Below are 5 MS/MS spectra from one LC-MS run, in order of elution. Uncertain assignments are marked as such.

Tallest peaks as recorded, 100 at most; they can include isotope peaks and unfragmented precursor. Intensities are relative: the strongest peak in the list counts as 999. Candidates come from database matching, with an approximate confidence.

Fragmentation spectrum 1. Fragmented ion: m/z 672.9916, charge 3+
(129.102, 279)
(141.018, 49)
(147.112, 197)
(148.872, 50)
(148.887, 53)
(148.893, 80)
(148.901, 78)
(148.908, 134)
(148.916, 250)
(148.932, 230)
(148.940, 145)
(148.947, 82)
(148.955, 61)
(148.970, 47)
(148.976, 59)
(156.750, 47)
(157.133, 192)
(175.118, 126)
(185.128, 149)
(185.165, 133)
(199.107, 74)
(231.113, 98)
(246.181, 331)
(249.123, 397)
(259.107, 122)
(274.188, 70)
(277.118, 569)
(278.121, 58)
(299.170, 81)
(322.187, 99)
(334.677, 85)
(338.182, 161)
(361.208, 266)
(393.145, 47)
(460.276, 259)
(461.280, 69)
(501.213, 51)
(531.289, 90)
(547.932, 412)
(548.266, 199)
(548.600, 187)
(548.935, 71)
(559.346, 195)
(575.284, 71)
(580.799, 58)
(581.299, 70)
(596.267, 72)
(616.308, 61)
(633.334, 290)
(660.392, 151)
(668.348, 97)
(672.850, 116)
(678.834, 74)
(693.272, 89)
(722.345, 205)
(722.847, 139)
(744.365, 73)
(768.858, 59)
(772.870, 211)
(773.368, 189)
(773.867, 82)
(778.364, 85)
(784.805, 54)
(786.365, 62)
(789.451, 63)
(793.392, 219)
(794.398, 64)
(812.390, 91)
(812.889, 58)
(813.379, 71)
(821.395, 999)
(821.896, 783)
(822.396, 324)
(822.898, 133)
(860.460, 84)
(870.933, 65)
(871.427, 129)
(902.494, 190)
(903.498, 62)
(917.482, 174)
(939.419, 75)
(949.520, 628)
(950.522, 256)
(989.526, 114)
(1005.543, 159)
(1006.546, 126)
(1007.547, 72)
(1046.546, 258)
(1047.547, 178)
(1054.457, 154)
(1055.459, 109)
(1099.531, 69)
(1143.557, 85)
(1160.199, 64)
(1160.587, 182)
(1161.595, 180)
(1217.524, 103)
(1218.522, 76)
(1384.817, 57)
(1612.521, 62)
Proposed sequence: EFVPTSC[+119.0041]GKPALHQEVR (very likely)
Explained intensity: 46%; Precursor neutral mass: 2015.953 Da
Peak identities: y1 (175.118), a2 (249.123), b2-H2O (259.107), y2 (274.188), b2 (277.118), b2+i (278.121), int(ALH) (322.187), y5²⁺ (334.677), y4 (531.289), y14³⁺ (547.932), y14³⁺+i (548.266), y14³⁺+2i (548.600), y14³⁺+3i (548.935), y5 (668.348), y11²⁺ (678.834), int(PTSC[+119.0041]GK) (693.272), y12²⁺ (722.345), y12²⁺+i (722.847), y13²⁺ (772.870), y13²⁺+i (773.368), y13²⁺+2i (773.867), y14-H2O²⁺ (812.390), y14-H2O²⁺+i (812.889), y14²⁺ (821.395), y14²⁺+i (821.896), y14²⁺+2i (822.396), y14²⁺+3i (822.898), y15²⁺ (870.933), y15²⁺+i (871.427), y8 (949.520), y8+i (950.522)

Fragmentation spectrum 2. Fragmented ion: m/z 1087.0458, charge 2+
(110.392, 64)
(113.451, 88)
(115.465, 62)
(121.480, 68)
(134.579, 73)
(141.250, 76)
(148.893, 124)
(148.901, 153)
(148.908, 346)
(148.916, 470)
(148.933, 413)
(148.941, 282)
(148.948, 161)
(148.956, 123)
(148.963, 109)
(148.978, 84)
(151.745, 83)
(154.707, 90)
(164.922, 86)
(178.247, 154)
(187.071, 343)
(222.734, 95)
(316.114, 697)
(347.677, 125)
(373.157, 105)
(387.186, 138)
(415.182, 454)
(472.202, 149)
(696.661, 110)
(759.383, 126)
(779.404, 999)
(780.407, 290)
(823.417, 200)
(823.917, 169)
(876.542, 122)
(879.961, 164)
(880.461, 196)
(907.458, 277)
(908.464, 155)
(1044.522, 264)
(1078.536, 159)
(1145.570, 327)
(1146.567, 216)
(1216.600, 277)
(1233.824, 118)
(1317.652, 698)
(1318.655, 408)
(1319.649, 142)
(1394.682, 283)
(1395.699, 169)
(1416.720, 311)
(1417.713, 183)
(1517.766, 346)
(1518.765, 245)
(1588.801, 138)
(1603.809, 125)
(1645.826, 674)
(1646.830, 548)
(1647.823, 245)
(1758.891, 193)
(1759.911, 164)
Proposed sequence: GEEVIGATVTATHQPSGTVYR (near certain)
Explained intensity: 69%; Precursor neutral mass: 2172.077 Da
Peak identities: b2 (187.071), b3 (316.114), a4 (387.186), b4 (415.182), y14²⁺ (759.383), y7 (779.404), y7+i (780.407), y16²⁺ (823.417), y16²⁺+i (823.917), y17²⁺ (879.961), y17²⁺+i (880.461), y8 (907.458), y8+i (908.464), y9 (1044.522), parent-NH3²⁺ (1078.536), y10 (1145.570), y10+i (1146.567), y11 (1216.600), y12 (1317.652), y12+i (1318.655), y12+2i (1319.649), b14 (1394.682), y13 (1416.720), y13+i (1417.713), y14 (1517.766), y14+i (1518.765), y15 (1588.801), y16 (1645.826), y16+i (1646.830), y16+2i (1647.823), y17 (1758.891)

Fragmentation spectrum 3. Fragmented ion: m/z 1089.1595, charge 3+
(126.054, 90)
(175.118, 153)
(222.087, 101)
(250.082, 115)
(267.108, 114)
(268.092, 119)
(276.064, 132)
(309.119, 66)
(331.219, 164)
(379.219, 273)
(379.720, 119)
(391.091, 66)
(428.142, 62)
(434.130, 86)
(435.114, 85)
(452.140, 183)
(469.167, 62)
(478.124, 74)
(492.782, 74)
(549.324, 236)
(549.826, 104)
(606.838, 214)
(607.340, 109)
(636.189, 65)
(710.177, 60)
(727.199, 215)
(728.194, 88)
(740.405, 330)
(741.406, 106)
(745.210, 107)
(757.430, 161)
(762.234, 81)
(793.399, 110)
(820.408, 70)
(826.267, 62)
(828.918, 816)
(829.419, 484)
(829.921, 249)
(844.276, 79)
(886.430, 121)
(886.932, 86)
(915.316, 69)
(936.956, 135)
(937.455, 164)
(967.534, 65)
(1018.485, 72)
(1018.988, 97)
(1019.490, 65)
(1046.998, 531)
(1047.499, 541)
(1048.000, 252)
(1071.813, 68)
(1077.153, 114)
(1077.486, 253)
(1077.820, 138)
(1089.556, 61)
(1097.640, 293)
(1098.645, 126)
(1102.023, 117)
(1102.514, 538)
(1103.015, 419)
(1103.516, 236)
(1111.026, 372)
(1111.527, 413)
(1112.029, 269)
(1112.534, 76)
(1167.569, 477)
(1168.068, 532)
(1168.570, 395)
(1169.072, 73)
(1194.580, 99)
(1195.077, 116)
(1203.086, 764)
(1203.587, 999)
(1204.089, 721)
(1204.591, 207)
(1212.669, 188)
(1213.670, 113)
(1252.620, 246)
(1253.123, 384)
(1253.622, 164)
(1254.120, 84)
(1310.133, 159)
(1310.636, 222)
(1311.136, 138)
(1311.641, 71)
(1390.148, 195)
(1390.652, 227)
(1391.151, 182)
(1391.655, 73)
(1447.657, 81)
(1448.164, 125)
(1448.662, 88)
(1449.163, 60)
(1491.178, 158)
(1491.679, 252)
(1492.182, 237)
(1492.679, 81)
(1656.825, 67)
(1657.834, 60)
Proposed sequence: [+42.0106]-QNSDC[+57.0215]DVAIQGYTDASGNDDINIPLSERR (very likely)
Explained intensity: 90%; Precursor neutral mass: 3264.457 Da
Peak identities: y1 (175.118), b2-H2O (267.108), b2-NH3 (268.092), int(DC[+57.0215]) (276.064), y2 (331.219), y6²⁺ (379.219), y6²⁺+i (379.720), int(DC[+57.0215]D) (391.091), b4-H2O (469.167), int(SDC[+57.0215]D) (478.124), y8²⁺ (492.782), y9²⁺ (549.324), y9²⁺+i (549.826), y10²⁺ (606.838), y10²⁺+i (607.340), y6-NH3 (740.405), y6-NH3+i (741.406), b6-NH3 (745.210), y6 (757.430), b6 (762.234), y14²⁺ (793.399), y15-NH3²⁺ (820.408), y15²⁺ (828.918), y15²⁺+i (829.419), y15²⁺+2i (829.921), b7-NH3 (844.276), y16²⁺ (886.430), y16²⁺+i (886.932), b8-NH3 (915.316), y17²⁺ (936.956), y17²⁺+i (937.455), y8-NH3 (967.534), y18²⁺ (1018.485), y18²⁺+i (1018.988), y18²⁺+2i (1019.490), y19²⁺ (1046.998), y19²⁺+i (1047.499), y19²⁺+2i (1048.000), y9 (1097.640), y9+i (1098.645), y20-H2O²⁺ (1102.023), y20-NH3²⁺ (1102.514), y20-NH3²⁺+i (1103.015), y20-NH3²⁺+2i (1103.516), y20²⁺ (1111.026), y20²⁺+i (1111.527), y20²⁺+2i (1112.029), y20²⁺+3i (1112.534), y21²⁺ (1167.569), y21²⁺+i (1168.068), y21²⁺+2i (1168.570), y21²⁺+3i (1169.072), y22-NH3²⁺ (1194.580), y22-NH3²⁺+i (1195.077), y22²⁺ (1203.086), y22²⁺+i (1203.587), y22²⁺+2i (1204.089), y22²⁺+3i (1204.591), y10 (1212.669), y10+i (1213.670), y23²⁺ (1252.620), y23²⁺+i (1253.123), y23²⁺+2i (1253.622), y23²⁺+3i (1254.120), y24²⁺ (1310.133), y24²⁺+i (1310.636), y24²⁺+2i (1311.136), y24²⁺+3i (1311.641), y25²⁺ (1390.148), y25²⁺+i (1390.652), y25²⁺+2i (1391.151), y25²⁺+3i (1391.655), y26²⁺ (1447.657), y26²⁺+i (1448.164), y26²⁺+2i (1448.662), y26²⁺+3i (1449.163), y27²⁺ (1491.178), y27²⁺+i (1491.679), y27²⁺+2i (1492.182), y27²⁺+3i (1492.679), y15 (1656.825), y15+i (1657.834)

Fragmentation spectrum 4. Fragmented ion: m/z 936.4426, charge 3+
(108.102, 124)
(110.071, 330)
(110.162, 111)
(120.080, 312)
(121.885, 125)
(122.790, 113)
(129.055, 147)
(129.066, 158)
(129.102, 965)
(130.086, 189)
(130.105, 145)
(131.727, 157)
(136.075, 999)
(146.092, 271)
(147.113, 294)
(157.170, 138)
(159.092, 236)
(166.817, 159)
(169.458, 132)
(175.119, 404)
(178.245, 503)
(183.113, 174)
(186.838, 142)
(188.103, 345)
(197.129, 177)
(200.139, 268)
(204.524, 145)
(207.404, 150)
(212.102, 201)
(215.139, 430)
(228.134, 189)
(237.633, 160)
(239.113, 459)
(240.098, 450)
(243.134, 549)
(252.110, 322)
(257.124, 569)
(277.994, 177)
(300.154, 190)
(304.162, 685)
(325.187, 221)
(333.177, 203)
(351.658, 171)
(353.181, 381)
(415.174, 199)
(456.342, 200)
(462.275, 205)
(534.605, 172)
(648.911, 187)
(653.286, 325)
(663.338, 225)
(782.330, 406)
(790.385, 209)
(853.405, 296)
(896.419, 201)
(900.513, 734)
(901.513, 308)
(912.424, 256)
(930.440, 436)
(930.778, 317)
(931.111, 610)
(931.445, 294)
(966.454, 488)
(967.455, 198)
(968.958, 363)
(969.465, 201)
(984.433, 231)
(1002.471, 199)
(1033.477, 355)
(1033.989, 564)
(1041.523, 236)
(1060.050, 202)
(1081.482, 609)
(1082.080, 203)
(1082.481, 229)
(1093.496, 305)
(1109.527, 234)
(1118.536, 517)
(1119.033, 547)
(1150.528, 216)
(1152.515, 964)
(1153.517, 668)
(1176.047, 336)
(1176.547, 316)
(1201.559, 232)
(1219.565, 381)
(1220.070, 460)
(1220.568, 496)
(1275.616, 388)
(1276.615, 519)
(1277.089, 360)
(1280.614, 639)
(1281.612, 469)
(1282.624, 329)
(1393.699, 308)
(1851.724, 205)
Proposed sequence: QQISDGIELEDGEIKADAIEYADER (near certain)
Explained intensity: 56%; Precursor neutral mass: 2806.306 Da
Peak identities: imm. Y (136.075), y1 (175.119), int(KA) (200.139), int(IE-CO) (215.139), b2-H2O (239.113), b2-NH3 (240.098), int(IE) (243.134), b2 (257.124), int(GIE) (300.154), y2 (304.162), b3-NH3 (353.181), y5 (653.286), y6 (782.330), y14²⁺ (790.385), b8-H2O (853.405), y16²⁺ (912.424), parent-H2O³⁺ (930.440), parent-H2O³⁺+i (930.778), parent-H2O³⁺+2i (931.111), parent-H2O³⁺+3i (931.445), y8 (966.454), y8+i (967.455), y17²⁺ (968.958), y17²⁺+i (969.465), y18²⁺ (1033.477), y9 (1081.482), y9+i (1082.481), y20-H2O²⁺ (1109.527), y20²⁺ (1118.536), y20²⁺+i (1119.033), y10 (1152.515), y10+i (1153.517), y21²⁺ (1176.047), y21²⁺+i (1176.547), y22²⁺ (1219.565), y22²⁺+i (1220.070), y22²⁺+2i (1220.568), y11 (1280.614), y11+i (1281.612), y11+2i (1282.624), y12 (1393.699)

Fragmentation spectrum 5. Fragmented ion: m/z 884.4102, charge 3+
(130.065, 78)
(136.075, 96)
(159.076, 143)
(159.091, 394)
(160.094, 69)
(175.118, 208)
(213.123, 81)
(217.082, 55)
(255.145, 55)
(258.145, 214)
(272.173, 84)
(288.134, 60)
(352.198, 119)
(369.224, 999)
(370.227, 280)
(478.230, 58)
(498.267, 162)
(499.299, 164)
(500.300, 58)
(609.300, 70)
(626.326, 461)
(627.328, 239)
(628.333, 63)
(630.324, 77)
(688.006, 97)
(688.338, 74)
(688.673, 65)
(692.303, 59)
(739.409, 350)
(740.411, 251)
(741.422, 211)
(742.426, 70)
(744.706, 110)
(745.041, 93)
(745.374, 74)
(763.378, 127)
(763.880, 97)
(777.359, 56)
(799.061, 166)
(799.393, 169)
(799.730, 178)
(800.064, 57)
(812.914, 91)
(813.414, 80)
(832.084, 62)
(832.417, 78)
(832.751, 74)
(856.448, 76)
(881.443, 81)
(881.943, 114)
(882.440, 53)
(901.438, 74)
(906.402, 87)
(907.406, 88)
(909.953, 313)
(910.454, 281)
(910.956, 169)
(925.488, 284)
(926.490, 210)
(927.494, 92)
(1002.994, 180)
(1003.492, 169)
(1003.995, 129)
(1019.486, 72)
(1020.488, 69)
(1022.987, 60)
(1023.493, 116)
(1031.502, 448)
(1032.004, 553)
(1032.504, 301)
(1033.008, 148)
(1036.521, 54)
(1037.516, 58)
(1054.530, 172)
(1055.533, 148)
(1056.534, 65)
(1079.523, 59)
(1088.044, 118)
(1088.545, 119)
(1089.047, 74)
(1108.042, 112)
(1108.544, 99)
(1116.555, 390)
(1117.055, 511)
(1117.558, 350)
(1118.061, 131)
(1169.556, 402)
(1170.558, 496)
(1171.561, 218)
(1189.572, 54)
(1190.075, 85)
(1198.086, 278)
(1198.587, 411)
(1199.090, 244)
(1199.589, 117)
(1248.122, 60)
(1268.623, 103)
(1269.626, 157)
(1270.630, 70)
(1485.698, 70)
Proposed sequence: WSDKVM[+31.9898]ELM[+15.9949]NTVDEWIQEPPR (likely); or W[+31.9898]SDKVMELM[+15.9949]NTVDEWIQEPPR (long shot)
These differ only in where the modification sits.
Taxon: Prevotella intermedia; Precursor neutral mass: 2650.209 Da
Peak identities (top candidate): imm. W (159.091), imm. W+i (160.094), y1 (175.118), y2-NH3 (255.145), y2 (272.173), y3-NH3 (352.198), y3 (369.224), y3+i (370.227), y4 (498.267), y5-NH3 (609.300), y5 (626.326), y5+i (627.328), y5+2i (628.333), b11²⁺ (692.303), y6 (739.409), y6+i (740.411), y7 (925.488), y7+i (926.490), y7+2i (927.494), y8-H2O (1036.521), y8-NH3 (1037.516), y8 (1054.530), y8+i (1055.533), y8+2i (1056.534), y9 (1169.556), y9+i (1170.558), y9+2i (1171.561), y10 (1268.623), y10+i (1269.626), y10+2i (1270.630)

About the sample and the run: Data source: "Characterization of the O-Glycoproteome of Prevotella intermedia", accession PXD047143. The sample originates from Prevotella intermedia ATCC 25611 = DSM 20706. Sample conditions: strain: ATCC 25611. Enzymatic digestion was performed using trypsin. Instrument used: Orbitrap Fusion Lumos.